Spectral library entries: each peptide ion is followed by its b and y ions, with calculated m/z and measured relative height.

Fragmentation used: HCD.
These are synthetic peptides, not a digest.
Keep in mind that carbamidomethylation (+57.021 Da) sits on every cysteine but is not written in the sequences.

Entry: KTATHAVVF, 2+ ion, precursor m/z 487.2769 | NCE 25
166.086	220	y1
230.150	10	b2
265.155	380	y2
270.150	30	b5^2
305.669	200	b6^2
355.203	789	b7^2
404.737	999	b8^2
539.294	60	b5
572.319	20	y5
610.331	150	b6
673.367	20	y6
709.399	599	b7
744.404	40	y7
808.468	190	b8
845.452	90	y8

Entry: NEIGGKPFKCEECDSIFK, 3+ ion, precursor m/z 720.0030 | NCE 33
147.113	410	y1
204.136	30	y3^2
294.181	779	y2
300.161	140	b6^2
385.181	40	y6^2
407.265	70	y3
494.297	310	y4
594.239	30	y9^2
599.315	40	b6
609.324	130	y5
658.286	290	y10^2
731.821	190	y11^2
769.355	260	y6
780.347	999	y12^2
898.398	260	y7
901.416	160	y15^2
1027.440	210	y8
1187.471	480	y9
1315.566	120	y10
1462.634	50	y11
1559.687	270	y12

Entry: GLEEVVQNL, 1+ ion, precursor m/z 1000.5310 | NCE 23
171.113	10	b2
246.145	70	y2
300.155	30	b3
374.203	370	y3
429.198	170	b4
473.272	360	y4
528.266	789	b5
572.340	110	y5
627.335	999	b6
701.383	70	y6
755.393	629	b7
830.425	60	y7
869.436	450	b8